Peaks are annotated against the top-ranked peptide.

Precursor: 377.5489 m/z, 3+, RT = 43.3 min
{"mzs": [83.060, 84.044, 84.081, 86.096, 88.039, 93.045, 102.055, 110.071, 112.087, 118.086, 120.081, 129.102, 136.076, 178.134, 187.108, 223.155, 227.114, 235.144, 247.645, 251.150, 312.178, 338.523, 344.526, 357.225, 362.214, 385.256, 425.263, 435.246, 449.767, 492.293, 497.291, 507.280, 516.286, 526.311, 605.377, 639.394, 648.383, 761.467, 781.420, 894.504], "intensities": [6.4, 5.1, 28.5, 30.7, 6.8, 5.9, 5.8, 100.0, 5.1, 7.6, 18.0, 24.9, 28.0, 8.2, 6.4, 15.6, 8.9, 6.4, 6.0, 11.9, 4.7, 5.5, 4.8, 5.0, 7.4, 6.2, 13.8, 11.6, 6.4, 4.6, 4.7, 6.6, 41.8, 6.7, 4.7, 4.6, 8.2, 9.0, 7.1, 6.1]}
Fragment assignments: 84.081 is K-NH3 immonium, 86.096 is L/I immonium, 88.039 is D immonium, 110.071 is H immonium, 112.087 is R-NH3 immonium, 118.086 is y1, 136.076 is Y immonium, 223.155 is a2, 247.645 is b4^2, 251.150 is b2, 357.225 is int LSR, 449.767 is b7^2, 497.291 is y8^2, 507.280 is b8^2
Putative peptide: HLSRYLKDV 99%
Modifications: none
Formula: C51H83N15O14
Backbone bonds with an ion: 5 of 8
Source protein: BOS complex subunit NCLN (NCLN, Q969V3)
Species: Homo sapiens

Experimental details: The biological source of the sample is Homo sapiens. The sample: run type: fraction series; strain: SK-N-MC expressing HLA-A*02:01; material: cells; health: Ewing sarcoma; treatment: interferon gamma; dose: 100 IU/mL; time: 24 h; extract: HLA class I peptides (bb7.2 immunoprecipitation); fraction: 7. Take into account that no protease digestion was applied to these peptides. Instrument = Orbitrap Fusion; fragmentation = HCD.